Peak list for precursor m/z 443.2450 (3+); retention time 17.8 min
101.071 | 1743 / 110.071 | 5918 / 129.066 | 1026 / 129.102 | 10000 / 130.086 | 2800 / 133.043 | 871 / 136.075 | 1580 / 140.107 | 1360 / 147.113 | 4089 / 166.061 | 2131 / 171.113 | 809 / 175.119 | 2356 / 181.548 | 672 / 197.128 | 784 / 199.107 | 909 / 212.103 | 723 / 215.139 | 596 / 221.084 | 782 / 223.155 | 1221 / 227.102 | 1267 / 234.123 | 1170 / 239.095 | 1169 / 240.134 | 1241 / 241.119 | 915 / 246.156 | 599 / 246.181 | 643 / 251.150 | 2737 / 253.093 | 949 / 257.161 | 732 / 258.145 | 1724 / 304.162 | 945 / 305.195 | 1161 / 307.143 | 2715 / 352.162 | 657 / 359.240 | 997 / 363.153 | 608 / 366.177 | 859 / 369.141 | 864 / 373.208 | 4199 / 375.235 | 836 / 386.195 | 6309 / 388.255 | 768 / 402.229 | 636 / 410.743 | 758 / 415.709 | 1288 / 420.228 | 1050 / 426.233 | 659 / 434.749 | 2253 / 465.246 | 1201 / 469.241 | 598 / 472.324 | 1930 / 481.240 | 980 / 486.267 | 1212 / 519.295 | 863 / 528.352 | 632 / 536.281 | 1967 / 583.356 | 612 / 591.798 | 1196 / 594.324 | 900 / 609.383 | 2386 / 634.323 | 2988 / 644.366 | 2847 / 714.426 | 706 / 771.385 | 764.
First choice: KAASQPTSLAPEK
Confidence: 0.90
Modifications: none; Precursor mass error: -0.9 ppm; Matched intensity: 30%; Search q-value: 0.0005; Protein: Membrane-bound acylglycerophosphatidylinositol O-acyltransferase MBOAT7 (MBOAT7, Q96N66); Neutral mass: 1326.713 Da
Interpreted peaks: y1-H2O = 129.102, y3 = 373.208, y1 = 147.113, y6 = 644.366, y1-NH3 = 130.086, Q immonium = 101.071, y2-H2O = 258.145, b5 = 486.267, y12-NH3^2 = 591.798, y4-H2O = 426.233, b5-NH3 = 469.241
Likely interfering peptide: IHDVLC(+57.02)K (2+), giving b2 = 251.150, y2 = 307.143, b3 = 366.177, y3 = 420.228, b4 = 465.246, y4 = 519.295, y5 = 634.323, y6 = 771.385

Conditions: Organisms in this study: Escherichia coli and Homo sapiens. Recorded for this sample: strain: A549; material: cells; treatment: no fixation; dose: 1 mM labeling reagent; time: 30 min labeling; medium: Ham's F-12K with 10% FBS. Digestion of the proteins employed trypsin. Instrument = Orbitrap Eclipse; fragmentation = HCD.